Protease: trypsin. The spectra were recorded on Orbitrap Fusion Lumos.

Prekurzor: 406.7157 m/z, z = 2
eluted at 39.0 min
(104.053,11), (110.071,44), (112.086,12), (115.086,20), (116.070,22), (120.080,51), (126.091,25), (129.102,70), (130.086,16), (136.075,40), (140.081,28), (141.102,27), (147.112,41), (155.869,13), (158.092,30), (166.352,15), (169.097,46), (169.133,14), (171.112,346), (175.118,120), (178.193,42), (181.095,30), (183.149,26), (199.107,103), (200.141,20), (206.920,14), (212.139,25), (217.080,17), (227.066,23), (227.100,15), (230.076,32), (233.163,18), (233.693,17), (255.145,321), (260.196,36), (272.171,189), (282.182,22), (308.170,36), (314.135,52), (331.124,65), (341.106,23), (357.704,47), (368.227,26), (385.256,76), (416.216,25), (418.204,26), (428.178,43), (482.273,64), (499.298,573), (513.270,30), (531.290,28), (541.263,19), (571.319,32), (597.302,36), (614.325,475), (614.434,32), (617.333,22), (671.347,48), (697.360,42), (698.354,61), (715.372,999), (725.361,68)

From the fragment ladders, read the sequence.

Precursor neutral mass is 811.417 Da (m/z 406.7157, charge state 2+).

y series, read from the C-terminus, starting from water plus a proton (19.018):
y1 175.118: +156.100 = R
y2 272.171: +97.053 = P
y3 385.256: +113.085 = L/I
y4 499.298: +114.042 = N
y5 614.325: +115.027 = D
y6 715.372: +101.047 = T
Taking the last y ion from MH+ leaves 97.05 = P

b ladder from the N-terminus, baseline proton = 1.007:
b2 199.107: +198.100 = tentatively P + T, order unknown
b3 314.135: +115.028 = D
b4 428.178: +114.043 = N
b5 541.263: +113.085 = L/I
Last b ion to whole peptide (MH+, less water): 253.15 = tentatively P + R, order unknown

Peptide: PTDNLPR | calculated mass: 811.419 Da. The mass differences alone cannot distinguish L from I.

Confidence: very strong
What each peak is: 715.37 y6; 499.30 y4; 614.33 y5; 171.11 a2; 255.15 y2-NH3; 272.17 y2; 175.12 y1; 199.11 b2; 385.26 y3; 331.12 internal-TDN; 482.27 y4-NH3; 698.35 y6-NH3; 314.14 b3; 428.18 b4; 697.36 y6-H2O; 597.30 y5-NH3; 230.08 internal-DN; 158.09 y1-NH3; 513.27 a5; 181.10 b2-H2O; 368.23 y3-NH3; 541.26 b5; 217.08 internal-TD; 112.09 Imm-R-NH3